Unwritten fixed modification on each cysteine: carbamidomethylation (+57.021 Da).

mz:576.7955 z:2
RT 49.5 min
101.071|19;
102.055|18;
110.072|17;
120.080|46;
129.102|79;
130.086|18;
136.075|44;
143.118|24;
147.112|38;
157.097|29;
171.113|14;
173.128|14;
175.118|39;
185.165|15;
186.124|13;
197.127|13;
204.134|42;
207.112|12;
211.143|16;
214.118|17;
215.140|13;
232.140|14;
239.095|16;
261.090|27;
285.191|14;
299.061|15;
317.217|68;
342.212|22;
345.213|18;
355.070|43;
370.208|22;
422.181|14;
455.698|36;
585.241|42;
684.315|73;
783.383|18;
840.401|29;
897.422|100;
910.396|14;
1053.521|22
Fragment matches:
129.10 → a2
136.08 → imm Y
157.10 → b2
175.12 → y1
214.12 → int. GVG
342.21 → a5
370.21 → b5
422.18 → y3
585.24 → y4
684.32 → y5
783.38 → y6
840.40 → y7
897.42 → y8
1053.52 → y10
Best candidate: VGVGGVVYSCR - 0.99
Formula: C49H81N15O15S; Calculated mass: 1151.5757 Da; Precursor mass error: +0.6 ppm; Bond coverage: 9 of 10; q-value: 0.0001; From protein: Enoyl reductase (ER) domain-containing protein (Mp_3g16080, A0AAF6B1B8); Organism: Marchantia polymorpha; Observed mass: 1151.576 Da

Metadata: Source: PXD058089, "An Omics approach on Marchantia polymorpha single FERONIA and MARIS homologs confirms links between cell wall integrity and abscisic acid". Sampled organism(s): Marchantia polymorpha. The sample: run type: fraction series; material: thallus with rhizoids; pooled conditions: Tak-1, Tak-2, Mpfer-1, Mpmri-1; extract: strong cation exchange fractionation; fraction: SCX fraction 7. enzyme=trypsin. Mass spectrometer Q Exactive Plus, fragmentation HCD.